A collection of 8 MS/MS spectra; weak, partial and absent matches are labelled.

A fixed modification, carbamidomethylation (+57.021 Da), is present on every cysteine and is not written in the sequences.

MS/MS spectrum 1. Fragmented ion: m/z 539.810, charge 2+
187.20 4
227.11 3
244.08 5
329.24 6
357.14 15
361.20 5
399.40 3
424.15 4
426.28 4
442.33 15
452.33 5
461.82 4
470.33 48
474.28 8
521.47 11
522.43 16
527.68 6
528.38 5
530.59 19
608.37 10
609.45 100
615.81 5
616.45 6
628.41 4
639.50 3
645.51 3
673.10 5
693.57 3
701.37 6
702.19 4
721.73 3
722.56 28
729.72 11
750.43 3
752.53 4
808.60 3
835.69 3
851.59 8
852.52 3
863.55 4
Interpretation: AGDIIPEVVR(+10)
How sure: moderate, 65%
Other contenders: other (very low, 35%)
Fragment annotation: 244.08 (b3), 329.24 (a4), 357.14 (b4), 442.33 (a5), 452.33 (b5-H2O), 470.33 (b5), 530.59 (prec-H2O^2), 609.45 (y5), 722.56 (y6), 835.69 (y7)

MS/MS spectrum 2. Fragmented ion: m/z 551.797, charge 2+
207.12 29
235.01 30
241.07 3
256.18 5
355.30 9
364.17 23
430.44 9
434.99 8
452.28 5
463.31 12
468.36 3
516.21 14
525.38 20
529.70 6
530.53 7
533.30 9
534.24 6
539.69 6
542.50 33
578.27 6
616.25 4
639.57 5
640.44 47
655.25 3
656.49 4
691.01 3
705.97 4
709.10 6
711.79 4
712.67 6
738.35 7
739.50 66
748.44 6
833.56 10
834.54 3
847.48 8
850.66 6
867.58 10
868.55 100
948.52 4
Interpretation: AYEVDGLVTK(+8)
How sure: very high, 99%
Protein: succinate dehydrogenase (sdhA, A0A0H3K851); Stretches of unproven order: none
Fragment annotation: 207.12 (a2), 235.01 (b2), 256.18 (y2), 355.30 (y3), 364.17 (b3), 434.99 (y8^2), 463.31 (b4), 468.36 (y4), 516.21 (y9^2), 525.38 (y5), 542.50 (prec-H2O^2), 578.27 (b5), 640.44 (y6), 739.50 (y7), 748.44 (b7), 847.48 (b8), 850.66 (y8-H2O), 868.55 (y8), 948.52 (b9)

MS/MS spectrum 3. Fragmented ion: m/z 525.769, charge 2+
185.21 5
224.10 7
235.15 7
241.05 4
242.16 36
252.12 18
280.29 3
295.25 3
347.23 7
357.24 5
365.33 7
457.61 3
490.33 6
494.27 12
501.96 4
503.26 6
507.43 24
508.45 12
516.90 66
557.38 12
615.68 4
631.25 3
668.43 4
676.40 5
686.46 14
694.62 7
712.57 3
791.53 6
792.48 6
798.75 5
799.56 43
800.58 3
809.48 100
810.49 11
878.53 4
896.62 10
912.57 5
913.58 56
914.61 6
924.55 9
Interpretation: HNIESIDSK(+8)
How sure: very high, 99%
Stretches of unproven order: S5-I6, S8-K9
Fragment annotation: 235.15 (b2-NH3), 242.16 (y2), 252.12 (b2), 347.23 (b3-H2O), 357.24 (y3), 365.33 (b3), 494.27 (b4), 516.90 (prec-H2O^2), 557.38 (y5), 668.43 (y6-H2O), 676.40 (b6-H2O), 686.46 (y6), 791.53 (b7-H2O), 792.48 (b7-NH3), 799.56 (y7), 800.58 (y7 isotope), 809.48 (b7), 810.49 (b7 isotope), 878.53 (b8-H2O), 896.62 (b8 or y8-NH3), 913.58 (y8), 914.61 (y8 isotope)

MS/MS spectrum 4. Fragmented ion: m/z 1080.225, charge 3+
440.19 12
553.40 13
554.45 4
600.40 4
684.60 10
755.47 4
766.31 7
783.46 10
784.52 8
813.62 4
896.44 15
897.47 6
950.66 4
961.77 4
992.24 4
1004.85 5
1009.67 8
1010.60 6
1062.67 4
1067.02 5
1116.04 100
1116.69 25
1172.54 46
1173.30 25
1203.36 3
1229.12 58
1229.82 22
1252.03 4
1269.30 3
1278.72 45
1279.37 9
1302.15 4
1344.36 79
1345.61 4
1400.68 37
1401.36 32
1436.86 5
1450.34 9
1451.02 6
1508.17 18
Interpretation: (+26)-QADVIMVLLPDEIQGDVYKNEIEPNLEK
How sure: low, 40%
Other contenders: other (low, 60%)
Fragment annotation: 440.19 (b4), 553.40 (b5), 554.45 (b5 isotope), 600.40 (y5), 684.60 (b6), 755.47 (a7), 766.31 (b7-NH3), 783.46 (b7), 896.44 (b8 or y23^3), 1009.67 (b9 or y17^2), 1067.02 (y18^2), 1116.04 (y19^2), 1172.54 (y20^2), 1229.12 (y21^2), 1269.30 (y22-H2O^2), 1400.68 (y24^2)

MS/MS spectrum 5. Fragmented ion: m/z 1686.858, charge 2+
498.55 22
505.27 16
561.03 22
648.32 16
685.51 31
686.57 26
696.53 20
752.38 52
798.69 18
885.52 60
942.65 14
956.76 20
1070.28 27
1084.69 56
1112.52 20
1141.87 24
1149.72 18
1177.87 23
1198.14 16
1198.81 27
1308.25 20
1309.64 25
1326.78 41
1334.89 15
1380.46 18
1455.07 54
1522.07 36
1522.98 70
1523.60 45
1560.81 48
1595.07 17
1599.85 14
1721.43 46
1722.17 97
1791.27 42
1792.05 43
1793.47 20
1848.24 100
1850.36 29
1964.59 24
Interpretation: ANSNLLNGVTVDYYGAPTPVQ(deam)QLASINVPEAR
How sure: very low, 25%
Other contenders: ANSNLLN(deam)GVTVDYYGAPTPVQQLASINVPEAR (very low, 20%); ANSNLLNGVTVDYYGAPTPVQQ(deam)LASINVPEAR (very low, 10%); other (low, 45%)
Fragment annotation under the best match: 685.51 (y6), 798.69 (y7), 885.52 (y8), 956.76 (y9), 1198.81 (b12), 1326.78 (y12), 1522.98 (y14), 1792.05 (y17)

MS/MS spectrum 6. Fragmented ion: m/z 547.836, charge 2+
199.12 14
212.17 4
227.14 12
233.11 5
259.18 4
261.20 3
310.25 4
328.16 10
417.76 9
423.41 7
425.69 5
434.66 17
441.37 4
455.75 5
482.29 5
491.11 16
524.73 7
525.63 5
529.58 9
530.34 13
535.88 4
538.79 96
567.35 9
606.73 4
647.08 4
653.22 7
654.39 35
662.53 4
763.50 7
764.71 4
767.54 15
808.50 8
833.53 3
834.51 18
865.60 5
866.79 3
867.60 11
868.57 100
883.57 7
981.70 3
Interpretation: LITLSNQLGK(+8)
How sure: very high, 99%
Protein: Threonylcarbamoyladenosine tRNA methylthiotransferase MtaB (NWMN_1479, A0A0H3K8E8); Stretches of unproven order: N6-L8, G9-K10
Fragment annotation: 199.12 (a2), 212.17 (y2), 227.14 (b2), 310.25 (b3-H2O), 328.16 (b3), 423.41 (b4-H2O), 434.66 (y8^2), 441.37 (b4), 482.29 (y9-H2O^2), 538.79 (prec-H2O^2), 567.35 (y5), 654.39 (y6), 767.54 (y7), 865.60 (b8-H2O), 866.79 (b8-H2O isotope), 868.57 (y8), 883.57 (b8), 981.70 (y9)

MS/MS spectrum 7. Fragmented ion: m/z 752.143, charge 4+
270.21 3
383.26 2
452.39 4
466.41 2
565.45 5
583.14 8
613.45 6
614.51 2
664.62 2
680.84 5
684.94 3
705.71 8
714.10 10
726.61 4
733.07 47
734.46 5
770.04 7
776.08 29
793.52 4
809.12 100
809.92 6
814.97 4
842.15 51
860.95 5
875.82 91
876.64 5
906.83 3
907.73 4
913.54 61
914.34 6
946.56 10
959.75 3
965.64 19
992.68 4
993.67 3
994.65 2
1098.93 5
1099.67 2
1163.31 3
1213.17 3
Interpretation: unidentified

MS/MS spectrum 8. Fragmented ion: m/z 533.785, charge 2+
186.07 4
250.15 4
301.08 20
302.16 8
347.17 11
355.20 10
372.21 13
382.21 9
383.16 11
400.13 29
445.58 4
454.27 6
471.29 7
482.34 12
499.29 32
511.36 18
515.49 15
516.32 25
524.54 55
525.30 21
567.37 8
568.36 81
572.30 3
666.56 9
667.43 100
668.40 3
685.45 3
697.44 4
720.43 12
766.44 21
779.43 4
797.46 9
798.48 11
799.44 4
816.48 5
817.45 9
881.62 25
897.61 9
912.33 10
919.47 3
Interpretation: ANDVVGEQVK(+8)
How sure: very high, 99%
Protein: Triosephosphate isomerase (tpiA, A6QF83); Stretches of unproven order: A1-N2, Q8-V9
Fragment annotation: 186.07 (b2), 301.08 (b3), 372.21 (a4), 382.21 (b4-H2O or y3), 383.16 (b4-NH3), 400.13 (b4), 471.29 (a5), 499.29 (b5), 511.36 (y4), 524.54 (prec-H2O^2), 568.36 (y5), 667.43 (y6), 685.45 (b7), 766.44 (y7), 881.62 (y8), 912.33 (b9)

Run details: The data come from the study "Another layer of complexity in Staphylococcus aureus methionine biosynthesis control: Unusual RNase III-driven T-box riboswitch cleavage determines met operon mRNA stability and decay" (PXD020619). Species sampled: Staphylococcus aureus subsp. aureus str. Newman. Enzyme: trypsin. Low-resolution MS/MS; allow 0.5 m/z on fragment masses.